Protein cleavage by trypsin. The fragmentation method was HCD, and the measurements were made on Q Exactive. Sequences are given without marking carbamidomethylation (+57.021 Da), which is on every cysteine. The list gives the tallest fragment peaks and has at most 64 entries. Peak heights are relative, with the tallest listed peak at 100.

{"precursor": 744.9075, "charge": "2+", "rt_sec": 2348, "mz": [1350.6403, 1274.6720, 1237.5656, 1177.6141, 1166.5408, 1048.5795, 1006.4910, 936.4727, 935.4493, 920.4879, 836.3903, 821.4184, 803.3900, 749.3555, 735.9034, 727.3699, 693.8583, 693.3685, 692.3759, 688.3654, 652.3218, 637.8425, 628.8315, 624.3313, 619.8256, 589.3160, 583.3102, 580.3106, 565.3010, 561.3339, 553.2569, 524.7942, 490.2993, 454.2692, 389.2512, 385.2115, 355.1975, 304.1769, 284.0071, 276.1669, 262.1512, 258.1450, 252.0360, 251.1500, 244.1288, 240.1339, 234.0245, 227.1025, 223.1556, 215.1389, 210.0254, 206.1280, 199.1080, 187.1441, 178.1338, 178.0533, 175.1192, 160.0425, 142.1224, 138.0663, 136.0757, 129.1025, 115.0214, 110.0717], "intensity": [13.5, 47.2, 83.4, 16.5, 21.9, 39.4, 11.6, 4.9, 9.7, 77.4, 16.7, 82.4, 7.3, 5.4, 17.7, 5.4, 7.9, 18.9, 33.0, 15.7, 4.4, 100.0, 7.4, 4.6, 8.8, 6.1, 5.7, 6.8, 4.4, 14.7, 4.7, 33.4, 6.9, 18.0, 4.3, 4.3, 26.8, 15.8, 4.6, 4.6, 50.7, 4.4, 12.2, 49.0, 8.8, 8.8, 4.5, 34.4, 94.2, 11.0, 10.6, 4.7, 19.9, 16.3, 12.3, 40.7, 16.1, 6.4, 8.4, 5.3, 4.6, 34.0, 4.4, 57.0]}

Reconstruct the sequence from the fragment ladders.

At charge 2+, a precursor m/z of 744.9075 gives a neutral mass of 1487.800 Da.

In the y series, reading runs from the C-terminus and begins at water plus a proton (19.018):
y1 175.1192: +156.1014 = R
y2 276.1669: +101.0477 = T
y3 389.2512: +113.0843 = L/I
y4 490.2993: +101.0481 = T
y5 561.3339: +71.0346 = A
y6 692.3759: +131.0420 = M
y7 821.4184: +129.0425 = E
y8 920.4879: +99.0695 = V
y9 1048.5795: +128.0916 = K
y10 1177.6141: +129.0346 = E
y11 1274.6720: +97.0579 = P
The whole peptide (MH+) lies 214.14 above the last y ion, matching perhaps L/I + T (order unknown)

So far the sequence reads {214.14}PEKVEMATLTR, with masses in place of the unread parts. L = Leu or Ile.

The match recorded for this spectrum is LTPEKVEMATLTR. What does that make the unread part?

214.14: LT, 214.132 by calculation
Total: 1487.802 Da calculated, 1487.800 Da from the precursor.

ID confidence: firm
Ions assigned: 175.1192 is y1, 187.1441 is a2, 199.1080 is internal TP, 215.1389 is b2, 227.1025 is internal PE, 240.1339 is internal EK-H2O, 258.1450 is internal EK, 276.1669 is y2, 355.1975 is internal PEK, 389.2512 is y3, 454.2692 is internal PEKV, 490.2993 is y4, 524.7942 is y9^2+, 561.3339 is y5, 580.3106 is y10-H2O^2+, 583.3102 is internal PEKVE, 589.3160 is y10^2+, 628.8315 is y11-H2O^2+, 637.8425 is y11^2+, 688.3654 is y12^2+, 692.3759 is y6, 735.9034 is precursor-H2O^2+, 821.4184 is y7, 920.4879 is y8, 1048.5795 is y9, 1177.6141 is y10, 1274.6720 is y11
Probably mixed in: HIACAVSGLMADSR (2+, m/z 744.36): 251.1500 is b2, 262.1512 is y2, 553.2569 is b5, 652.3218 is b6, 749.3555 is y7, 836.3903 is y8, 1237.5656 is y12